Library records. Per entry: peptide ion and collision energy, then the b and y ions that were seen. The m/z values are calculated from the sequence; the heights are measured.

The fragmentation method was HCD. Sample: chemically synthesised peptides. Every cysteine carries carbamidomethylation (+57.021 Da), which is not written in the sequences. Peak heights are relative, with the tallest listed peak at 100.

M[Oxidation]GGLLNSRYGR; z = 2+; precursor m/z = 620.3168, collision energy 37
m/z 175.119: 53 = y1
m/z 205.064: 45 = b2
m/z 232.140: 20 = y2
m/z 262.086: 41 = b3
m/z 319.672: 6 = y5^2
m/z 375.170: 14 = b4
m/z 376.694: 10 = y6^2
m/z 395.204: 43 = y3
m/z 433.236: 14 = y7^2
m/z 488.254: 4 = b5
m/z 489.778: 10 = y8^2
m/z 518.288: 22 = y9^2
m/z 546.799: 100 = y10^2
m/z 551.305: 4 = y4
m/z 638.337: 10 = y5
m/z 752.380: 18 = y6
m/z 865.464: 16 = y7
m/z 1008.493: 2 = b9
m/z 1035.569: 2 = y9
m/z 1065.515: 4 = b10
m/z 1092.591: 2 = y10

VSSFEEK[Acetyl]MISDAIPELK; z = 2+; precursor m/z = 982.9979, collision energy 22
m/z 147.113: 1 = y1
m/z 260.197: 2 = y2
m/z 486.292: 100 = y4
m/z 550.251: 2 = b5
m/z 599.376: 5 = y5
m/z 670.413: 2 = y6
m/z 785.440: 2 = y7
m/z 849.399: 7 = b7
m/z 872.472: 18 = y8
m/z 980.439: 6 = b8
m/z 985.556: 11 = y9
m/z 1093.523: 8 = b9
m/z 1116.597: 10 = y10
m/z 1180.555: 2 = b10
m/z 1286.702: 3 = y11
m/z 1366.620: 10 = b12
m/z 1415.745: 3 = y12
m/z 1479.704: 27 = b13

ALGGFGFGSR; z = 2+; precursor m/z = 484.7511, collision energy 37
m/z 175.119: 11 = y1
m/z 185.128: 25 = b2
m/z 242.150: 3 = b3
m/z 262.151: 2 = y2
m/z 299.171: 2 = b4
m/z 319.172: 9 = y3
m/z 466.241: 8 = y4
m/z 523.262: 36 = y5
m/z 670.331: 10 = y6
m/z 727.352: 14 = y7
m/z 784.374: 100 = y8
m/z 897.458: 2 = y9

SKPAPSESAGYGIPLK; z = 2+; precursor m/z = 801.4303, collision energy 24
m/z 147.113: 3 = y1
m/z 216.134: 16 = b2
m/z 357.250: 28 = y3
m/z 384.224: 6 = b4
m/z 527.355: 2 = y5
m/z 609.822: 39 = y12^2
m/z 645.340: 4 = y13^2
m/z 693.867: 100 = y14^2
m/z 697.352: 2 = b7
m/z 747.440: 3 = y7
m/z 757.914: 2 = y15^2
m/z 818.477: 2 = y8
m/z 905.509: 3 = y9
m/z 1034.552: 1 = y10
m/z 1121.584: 2 = y11
m/z 1132.527: 1 = b12
m/z 1218.636: 28 = y12
m/z 1245.611: 15 = b13
m/z 1289.674: 4 = y13
m/z 1386.726: 26 = y14

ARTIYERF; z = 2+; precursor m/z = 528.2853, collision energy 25
m/z 166.086: 24 = y1
m/z 228.146: 2 = b2
m/z 322.187: 50 = y2
m/z 329.193: 4 = b3
m/z 442.277: 23 = b4
m/z 445.746: 100 = b7^2
m/z 605.341: 28 = b5
m/z 614.293: 7 = y4
m/z 727.377: 5 = y5
m/z 734.383: 57 = b6
m/z 828.425: 9 = y6

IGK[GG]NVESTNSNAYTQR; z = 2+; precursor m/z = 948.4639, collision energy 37
m/z 175.119: 22 = y1
m/z 303.178: 12 = y2
m/z 404.225: 19 = y3
m/z 413.251: 47 = b3
m/z 527.294: 8 = b4
m/z 567.289: 19 = y4
m/z 626.362: 7 = b5
m/z 638.326: 16 = y5
m/z 752.369: 10 = y6
m/z 755.405: 2 = b6
m/z 839.401: 21 = y7
m/z 953.444: 25 = y8
m/z 1054.491: 32 = y9
m/z 1141.523: 84 = y10
m/z 1270.566: 100 = y11
m/z 1369.634: 35 = y12
m/z 1483.677: 37 = y13

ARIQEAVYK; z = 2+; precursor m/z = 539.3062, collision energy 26
m/z 147.113: 30 = y1
m/z 228.146: 2 = b2
m/z 299.669: 1 = b5^2
m/z 310.176: 55 = y2
m/z 335.188: 10 = b6^2
m/z 384.722: 6 = b7^2
m/z 409.245: 5 = y3
m/z 469.288: 2 = b4
m/z 480.282: 10 = y4
m/z 503.788: 1 = y8^2
m/z 598.331: 13 = b5
m/z 609.324: 2 = y5
m/z 669.368: 26 = b6
m/z 737.383: 2 = y6
m/z 768.436: 100 = b7
m/z 850.467: 5 = y7
m/z 931.500: 55 = b8